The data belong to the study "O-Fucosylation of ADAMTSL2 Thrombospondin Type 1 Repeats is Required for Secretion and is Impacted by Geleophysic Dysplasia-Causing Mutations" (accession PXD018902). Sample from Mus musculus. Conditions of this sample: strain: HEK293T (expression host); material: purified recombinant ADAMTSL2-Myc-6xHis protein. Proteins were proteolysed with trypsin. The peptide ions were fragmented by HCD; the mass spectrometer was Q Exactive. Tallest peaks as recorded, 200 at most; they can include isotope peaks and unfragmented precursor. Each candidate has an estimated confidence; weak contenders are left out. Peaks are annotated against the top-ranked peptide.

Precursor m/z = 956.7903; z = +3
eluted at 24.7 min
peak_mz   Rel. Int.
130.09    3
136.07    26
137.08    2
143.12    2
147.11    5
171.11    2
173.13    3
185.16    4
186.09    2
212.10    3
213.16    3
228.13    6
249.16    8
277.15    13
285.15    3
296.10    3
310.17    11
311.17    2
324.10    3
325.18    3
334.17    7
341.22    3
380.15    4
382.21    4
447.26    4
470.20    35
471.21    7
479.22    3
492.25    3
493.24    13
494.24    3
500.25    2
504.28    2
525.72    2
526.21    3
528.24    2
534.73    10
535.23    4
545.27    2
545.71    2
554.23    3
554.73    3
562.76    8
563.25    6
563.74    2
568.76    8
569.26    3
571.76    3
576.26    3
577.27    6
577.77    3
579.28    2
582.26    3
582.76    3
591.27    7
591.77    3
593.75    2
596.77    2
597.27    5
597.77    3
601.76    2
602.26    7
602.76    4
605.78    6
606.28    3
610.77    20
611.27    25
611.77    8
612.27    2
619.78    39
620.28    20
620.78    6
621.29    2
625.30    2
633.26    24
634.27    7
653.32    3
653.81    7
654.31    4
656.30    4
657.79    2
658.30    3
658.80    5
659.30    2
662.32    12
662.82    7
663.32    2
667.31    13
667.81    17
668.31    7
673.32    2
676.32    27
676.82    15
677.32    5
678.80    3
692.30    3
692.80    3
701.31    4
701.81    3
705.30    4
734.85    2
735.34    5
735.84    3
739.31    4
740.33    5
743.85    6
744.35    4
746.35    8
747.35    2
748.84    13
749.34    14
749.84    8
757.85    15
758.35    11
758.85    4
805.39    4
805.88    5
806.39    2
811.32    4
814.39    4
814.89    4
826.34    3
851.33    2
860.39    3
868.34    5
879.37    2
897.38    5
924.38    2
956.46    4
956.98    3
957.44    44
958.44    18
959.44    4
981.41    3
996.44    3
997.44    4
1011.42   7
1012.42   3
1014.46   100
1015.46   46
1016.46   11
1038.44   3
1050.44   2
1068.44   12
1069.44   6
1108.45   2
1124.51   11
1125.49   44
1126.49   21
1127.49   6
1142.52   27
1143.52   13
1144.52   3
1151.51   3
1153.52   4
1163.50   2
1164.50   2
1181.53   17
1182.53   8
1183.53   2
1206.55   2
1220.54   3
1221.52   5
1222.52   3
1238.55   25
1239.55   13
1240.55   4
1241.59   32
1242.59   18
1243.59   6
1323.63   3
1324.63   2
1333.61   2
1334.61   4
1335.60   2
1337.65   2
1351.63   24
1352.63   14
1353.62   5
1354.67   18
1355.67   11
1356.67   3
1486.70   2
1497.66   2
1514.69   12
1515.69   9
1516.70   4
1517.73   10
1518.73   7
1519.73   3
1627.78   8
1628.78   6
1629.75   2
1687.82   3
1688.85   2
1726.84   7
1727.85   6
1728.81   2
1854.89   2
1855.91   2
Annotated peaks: no assignments
Call: unassigned
Precursor neutral mass: 2867.349 Da